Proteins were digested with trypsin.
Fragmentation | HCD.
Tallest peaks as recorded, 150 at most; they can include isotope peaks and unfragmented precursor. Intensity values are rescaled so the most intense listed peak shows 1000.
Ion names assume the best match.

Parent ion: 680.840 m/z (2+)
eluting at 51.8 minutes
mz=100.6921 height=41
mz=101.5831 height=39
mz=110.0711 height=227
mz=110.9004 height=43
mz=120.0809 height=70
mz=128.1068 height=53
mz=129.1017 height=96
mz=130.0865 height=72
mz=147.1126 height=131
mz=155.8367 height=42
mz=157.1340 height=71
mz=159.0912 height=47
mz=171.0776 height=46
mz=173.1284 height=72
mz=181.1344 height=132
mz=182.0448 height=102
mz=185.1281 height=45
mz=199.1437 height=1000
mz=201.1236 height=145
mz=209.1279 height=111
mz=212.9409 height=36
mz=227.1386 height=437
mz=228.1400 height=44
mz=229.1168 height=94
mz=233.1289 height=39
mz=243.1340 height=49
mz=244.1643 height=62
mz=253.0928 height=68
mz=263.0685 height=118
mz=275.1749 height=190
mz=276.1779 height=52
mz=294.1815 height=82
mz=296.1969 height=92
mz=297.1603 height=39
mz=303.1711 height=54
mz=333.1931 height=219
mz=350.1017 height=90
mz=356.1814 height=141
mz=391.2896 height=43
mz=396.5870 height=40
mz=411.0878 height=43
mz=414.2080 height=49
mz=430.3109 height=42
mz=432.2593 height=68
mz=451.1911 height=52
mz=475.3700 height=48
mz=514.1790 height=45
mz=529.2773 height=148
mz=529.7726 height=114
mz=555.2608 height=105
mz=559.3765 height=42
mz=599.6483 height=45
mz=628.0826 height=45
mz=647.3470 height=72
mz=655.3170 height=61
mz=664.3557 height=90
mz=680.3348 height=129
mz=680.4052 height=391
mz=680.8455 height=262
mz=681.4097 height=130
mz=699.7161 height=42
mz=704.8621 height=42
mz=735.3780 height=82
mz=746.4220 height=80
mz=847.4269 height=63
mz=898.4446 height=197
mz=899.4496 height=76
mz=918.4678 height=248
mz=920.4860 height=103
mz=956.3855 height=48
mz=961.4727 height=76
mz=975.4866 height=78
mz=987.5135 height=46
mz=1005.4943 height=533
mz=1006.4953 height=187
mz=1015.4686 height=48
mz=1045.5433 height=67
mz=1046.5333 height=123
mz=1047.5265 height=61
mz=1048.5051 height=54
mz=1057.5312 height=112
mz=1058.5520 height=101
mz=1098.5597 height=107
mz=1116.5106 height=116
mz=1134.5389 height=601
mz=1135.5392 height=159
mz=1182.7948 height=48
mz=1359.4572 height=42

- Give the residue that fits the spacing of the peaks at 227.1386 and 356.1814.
  Delta = 129.0428; match: glutamate (E) (residue mass 129.0426).

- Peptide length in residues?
  It has 12 residues.

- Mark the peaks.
  129.10 is y1-18, 130.09 is y1-17, 147.11 is y1, 159.09 is immonium W, 173.13 is int. TV-28, 199.14 is a2, 201.12 is int. TV, 209.13 is b2-18, 227.14 is b2, 228.14 is b2+i, 243.13 is int. LE, 333.19 is y2, 356.18 is b3, 432.26 is y3, 647.35 is y5, 746.42 is y6, 918.47 is y8, 1005.49 is y9, 1006.50 is y9+i, 1134.54 is y10, 1135.54 is y10+i

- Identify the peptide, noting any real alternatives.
  #1 [+42.0106]-ALESGDVNTVWK: 99%

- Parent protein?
  Ras GTPase-activating-like protein IQGAP1 (IQGAP1, P46940), residues 466 to 477.

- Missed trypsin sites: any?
  No missed sites.